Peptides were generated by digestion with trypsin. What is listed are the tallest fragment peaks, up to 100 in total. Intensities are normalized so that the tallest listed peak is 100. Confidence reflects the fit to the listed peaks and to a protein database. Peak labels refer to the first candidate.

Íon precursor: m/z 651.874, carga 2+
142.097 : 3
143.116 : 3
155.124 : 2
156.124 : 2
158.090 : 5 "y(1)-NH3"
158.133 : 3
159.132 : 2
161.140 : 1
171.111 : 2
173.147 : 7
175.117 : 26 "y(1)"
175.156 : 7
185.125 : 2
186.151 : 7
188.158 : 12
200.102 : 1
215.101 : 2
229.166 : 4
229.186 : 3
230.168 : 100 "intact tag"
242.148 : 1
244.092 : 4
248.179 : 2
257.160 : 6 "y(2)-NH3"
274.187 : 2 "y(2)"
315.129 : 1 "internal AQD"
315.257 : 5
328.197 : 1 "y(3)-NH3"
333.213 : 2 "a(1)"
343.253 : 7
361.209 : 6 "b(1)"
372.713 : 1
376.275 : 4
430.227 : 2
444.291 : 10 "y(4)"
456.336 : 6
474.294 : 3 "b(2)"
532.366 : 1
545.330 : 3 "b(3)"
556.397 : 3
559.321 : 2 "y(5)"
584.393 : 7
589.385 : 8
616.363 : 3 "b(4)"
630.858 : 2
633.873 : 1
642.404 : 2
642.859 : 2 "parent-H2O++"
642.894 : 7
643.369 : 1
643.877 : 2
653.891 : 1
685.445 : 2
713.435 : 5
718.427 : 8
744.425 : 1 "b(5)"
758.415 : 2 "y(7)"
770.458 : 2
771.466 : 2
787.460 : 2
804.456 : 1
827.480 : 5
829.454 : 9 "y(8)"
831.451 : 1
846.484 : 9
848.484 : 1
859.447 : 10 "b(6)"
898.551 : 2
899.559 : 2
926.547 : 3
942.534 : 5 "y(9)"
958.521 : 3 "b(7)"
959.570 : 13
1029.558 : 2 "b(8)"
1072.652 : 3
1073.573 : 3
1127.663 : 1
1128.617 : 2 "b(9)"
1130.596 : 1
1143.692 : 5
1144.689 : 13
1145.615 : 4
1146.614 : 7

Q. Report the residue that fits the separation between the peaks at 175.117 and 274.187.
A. The spacing of 99.070 matches valine (V), whose residue mass is 99.068.

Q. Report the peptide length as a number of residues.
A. The peptide has 10 residues.

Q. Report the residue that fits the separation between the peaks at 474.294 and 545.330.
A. The distance between the peaks is 71.036, which fits the residue mass of alanine (A), 71.037.

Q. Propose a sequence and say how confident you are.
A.
1) (tmt)-MLAAQDVAVR, secure, 99%

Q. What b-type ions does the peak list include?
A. b1, b2, b3, b4, b5, b6, b7, b8 and b9.

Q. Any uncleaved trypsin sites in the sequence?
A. The peptide contains none.

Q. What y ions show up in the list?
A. y1, y2, y4, y5, y7, y8 and y9.

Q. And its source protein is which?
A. Ribosomal protein (HaLaN_06553, A0A699Z6L1, Haematococcus lacustris), residues 73 to 82.